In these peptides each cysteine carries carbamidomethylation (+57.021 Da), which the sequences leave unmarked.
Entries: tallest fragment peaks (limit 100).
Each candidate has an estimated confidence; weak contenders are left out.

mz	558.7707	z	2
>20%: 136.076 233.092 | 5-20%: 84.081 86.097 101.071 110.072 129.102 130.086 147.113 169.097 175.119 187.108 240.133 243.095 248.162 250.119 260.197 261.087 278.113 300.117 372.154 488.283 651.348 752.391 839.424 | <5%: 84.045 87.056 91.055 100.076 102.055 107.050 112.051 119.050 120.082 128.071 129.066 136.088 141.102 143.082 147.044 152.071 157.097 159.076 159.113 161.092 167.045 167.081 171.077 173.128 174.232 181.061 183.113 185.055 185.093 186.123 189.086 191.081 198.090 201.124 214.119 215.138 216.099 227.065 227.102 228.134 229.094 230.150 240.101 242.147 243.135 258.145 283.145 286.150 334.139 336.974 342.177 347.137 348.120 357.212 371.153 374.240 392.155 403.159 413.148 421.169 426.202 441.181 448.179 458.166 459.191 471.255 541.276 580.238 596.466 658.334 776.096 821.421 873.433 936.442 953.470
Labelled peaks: 147.113 y1 +K; 260.197 y2 +L; 374.240 y3 +N; 488.283 y4 +N; 651.348 y5 +Y; 752.391 y6 +T; 839.424 y7 +S; 953.470 y8 +N; 278.113 b2 +YN; 129.102 y1-H2O; 130.086 y1-NH3; 357.212 y3-NH3; 471.255 y4-NH3; 821.421 y7-H2O; 936.442 y8-NH3; 261.087 b2-NH3; 347.137 b3-H2O; 348.120 b3-NH3; 448.179 b4-H2O; 250.119 a2; 161.092 internal-ST-CO; 171.077 internal-ST-H2O; 189.086 internal-ST; 228.134 internal-NL; 229.094 internal-NN; 342.177 internal-NNL; 392.155 internal-YNN; 84.081 Imm-K-NH3; 86.097 Imm-L/I; 87.056 Imm-N; 136.076 Imm-Y
Putative peptide: YNSTYNNLK (prob. 0.99)
Chemical formula: C49H73N13O17
Monoisotopic mass: 1115.5247 Da
Matched intensity: 55%
Bond coverage: 8 of 8
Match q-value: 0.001
Protein: Succinate--CoA ligase [ADP/GDP-forming] subunit alpha, mitochondrial (sucl-1, P53596)
Protein positions: 21-29
Organism: Caenorhabditis elegans
Cleavage: one end was not made by the enzyme

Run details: Species in the dataset: Caenorhabditis elegans and Homo sapiens. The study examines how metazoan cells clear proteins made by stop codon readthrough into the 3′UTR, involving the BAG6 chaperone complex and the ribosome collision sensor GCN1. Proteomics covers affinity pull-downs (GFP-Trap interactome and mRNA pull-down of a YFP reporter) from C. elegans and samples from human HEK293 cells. Cleaved with trypsin. Peptides were fragmented with HCD and the spectra were recorded on Q Exactive HF.